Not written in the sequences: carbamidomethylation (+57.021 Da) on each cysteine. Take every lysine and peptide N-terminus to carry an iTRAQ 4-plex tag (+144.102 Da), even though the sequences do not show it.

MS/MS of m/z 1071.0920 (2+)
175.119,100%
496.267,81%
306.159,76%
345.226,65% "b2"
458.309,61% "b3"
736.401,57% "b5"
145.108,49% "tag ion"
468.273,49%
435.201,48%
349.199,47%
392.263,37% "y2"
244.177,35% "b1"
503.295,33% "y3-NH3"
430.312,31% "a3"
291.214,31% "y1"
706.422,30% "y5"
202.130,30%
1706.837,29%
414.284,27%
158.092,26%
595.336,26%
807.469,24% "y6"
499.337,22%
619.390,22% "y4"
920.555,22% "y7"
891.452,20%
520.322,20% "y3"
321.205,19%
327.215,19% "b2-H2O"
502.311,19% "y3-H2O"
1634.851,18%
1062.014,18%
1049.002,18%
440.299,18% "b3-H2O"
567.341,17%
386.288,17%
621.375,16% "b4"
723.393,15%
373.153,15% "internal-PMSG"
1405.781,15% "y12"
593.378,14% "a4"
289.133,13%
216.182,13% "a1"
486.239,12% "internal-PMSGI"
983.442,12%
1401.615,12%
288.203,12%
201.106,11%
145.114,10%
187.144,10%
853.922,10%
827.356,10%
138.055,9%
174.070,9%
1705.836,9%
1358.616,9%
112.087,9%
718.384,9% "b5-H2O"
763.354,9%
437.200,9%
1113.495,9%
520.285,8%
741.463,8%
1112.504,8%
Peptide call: VTLYDPMSGILTSVQTK (0.99)
Modifications: only the fixed ones; Chemical formula: C90[13C]6H161N21[15N]2O29S; Calculated mass: 2140.1693 Da; Error: +0.1 ppm; Share of listed intensity explained: 43%; Cleavages seen: 12 of 16; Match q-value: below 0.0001; Protein: E3 ubiquitin-protein ligase NEDD4 (Nedd4, P46935); Taxon: Mus musculus; Precursor neutral mass: 2140.169 Da; Residues the ladder does not order: P6-I10

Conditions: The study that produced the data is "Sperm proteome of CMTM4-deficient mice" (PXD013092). Derived from Mus musculus. Experimental condition: material: sperm; itraq mix: Cmtm4 knockout and wild type. The proteins were cleaved with trypsin. What were the spectra measured on? Q Exactive.